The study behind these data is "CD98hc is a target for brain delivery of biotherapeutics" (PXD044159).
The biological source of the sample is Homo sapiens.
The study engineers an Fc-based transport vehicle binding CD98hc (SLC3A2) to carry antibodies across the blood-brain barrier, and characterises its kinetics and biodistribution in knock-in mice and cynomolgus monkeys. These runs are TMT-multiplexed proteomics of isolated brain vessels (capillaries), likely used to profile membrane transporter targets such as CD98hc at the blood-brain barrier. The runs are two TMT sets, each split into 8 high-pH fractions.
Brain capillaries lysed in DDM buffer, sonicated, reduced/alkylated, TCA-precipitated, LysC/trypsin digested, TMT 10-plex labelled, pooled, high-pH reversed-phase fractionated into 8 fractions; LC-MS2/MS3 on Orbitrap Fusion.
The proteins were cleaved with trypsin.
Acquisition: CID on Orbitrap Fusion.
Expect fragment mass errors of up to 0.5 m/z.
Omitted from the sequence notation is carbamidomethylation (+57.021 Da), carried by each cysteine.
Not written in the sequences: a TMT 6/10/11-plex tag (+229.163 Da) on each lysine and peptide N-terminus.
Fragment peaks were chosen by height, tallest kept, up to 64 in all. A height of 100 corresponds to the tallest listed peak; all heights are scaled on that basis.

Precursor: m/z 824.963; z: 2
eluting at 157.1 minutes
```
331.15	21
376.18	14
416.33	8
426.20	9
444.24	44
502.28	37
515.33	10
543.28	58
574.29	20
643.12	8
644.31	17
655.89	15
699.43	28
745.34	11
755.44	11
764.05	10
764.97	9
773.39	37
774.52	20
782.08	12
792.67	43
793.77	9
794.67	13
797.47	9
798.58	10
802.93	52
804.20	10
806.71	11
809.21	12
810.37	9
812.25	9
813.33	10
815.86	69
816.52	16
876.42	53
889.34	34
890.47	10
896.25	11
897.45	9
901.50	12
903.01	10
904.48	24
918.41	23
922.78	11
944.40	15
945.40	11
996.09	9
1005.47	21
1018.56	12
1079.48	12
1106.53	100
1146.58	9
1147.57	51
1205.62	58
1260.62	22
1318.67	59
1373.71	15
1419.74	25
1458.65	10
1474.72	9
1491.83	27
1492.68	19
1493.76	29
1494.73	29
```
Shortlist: {"TLVTEMNELLTR": "firm"}
Mods: only the fixed ones
Molecular formula: C68[13C]4H126N17[15N]O23S
Bond coverage: 11 of 11
Protein: Laminin subunit alpha-2 (LAMA2, P24043)
Organism: Homo sapiens
Observed mass: 1647.911 Da
Residues the ladder does not order: none
Ions assigned:
1106.53,y9
815.86,precursor-H2O^2
1318.67,y11
1205.62,y10
543.28,b3
876.42,y7
1147.57,b8
444.24,b2
773.39,b5
502.28,y4
904.48,b6
1260.62,b9
331.15,b1
1005.47,y8
774.52,b5 iso1
644.31,b4
1373.71,b10
1018.56,b7
745.34,y6
755.44,b5-H2O
515.33,a3
426.20,b2-H2O
1474.72,b11
416.33,a2